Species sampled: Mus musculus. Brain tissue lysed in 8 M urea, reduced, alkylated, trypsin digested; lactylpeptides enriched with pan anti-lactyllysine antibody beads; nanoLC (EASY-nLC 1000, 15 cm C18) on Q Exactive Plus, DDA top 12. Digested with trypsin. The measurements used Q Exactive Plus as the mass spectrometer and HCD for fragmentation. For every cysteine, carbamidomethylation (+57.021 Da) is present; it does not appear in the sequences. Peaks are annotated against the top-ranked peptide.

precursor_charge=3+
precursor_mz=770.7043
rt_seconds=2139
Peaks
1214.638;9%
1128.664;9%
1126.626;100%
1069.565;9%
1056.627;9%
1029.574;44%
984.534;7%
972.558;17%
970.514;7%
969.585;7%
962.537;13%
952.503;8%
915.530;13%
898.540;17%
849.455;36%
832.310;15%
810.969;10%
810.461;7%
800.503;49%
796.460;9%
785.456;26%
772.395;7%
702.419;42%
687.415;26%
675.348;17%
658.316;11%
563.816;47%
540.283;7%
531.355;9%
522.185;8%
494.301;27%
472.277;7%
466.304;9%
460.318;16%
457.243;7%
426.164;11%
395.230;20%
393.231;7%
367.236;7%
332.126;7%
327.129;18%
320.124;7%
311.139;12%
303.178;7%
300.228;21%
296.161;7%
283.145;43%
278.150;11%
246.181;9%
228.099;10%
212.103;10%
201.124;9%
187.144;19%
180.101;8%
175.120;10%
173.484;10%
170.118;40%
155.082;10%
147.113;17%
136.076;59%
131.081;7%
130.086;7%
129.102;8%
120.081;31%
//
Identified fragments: 147.113 -> y1 +K | 246.181 -> y2 +V | 460.318 -> y3 +K[hydroxyisobutyryl] | 531.355 -> y4 +A | 702.419 -> y6 +GN | 849.455 -> y7 +M[Oxidation] | 962.537 -> y8 +I | 311.139 -> b2 +YF | 426.164 -> b3 +D | 832.310 -> b7 | 129.102 -> y1-H2O | 130.086 -> y1-NH3 | 785.456 -> y7-CH4SO | 898.540 -> y8-CH4SO | 283.145 -> a2 | 320.124 -> internal FGD | 457.243 -> internal GNAK[hydroxyisobutyryl] | 120.081 -> imm F | 136.076 -> imm Y
Peptide candidates:
1. YFDSFGDLSSASAIM[Oxidation]GNAK[hydroxyisobutyryl]VK: 0.90
Molecular formula: C102H156N24O35S; Error: +1.1 ppm; Share of listed intensity explained: 35%; Backbone bonds with an ion: 10 of 20; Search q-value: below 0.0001; Order not fixed by the main ion series: Y1-F2, S4-D7, L8-A13, G16-N17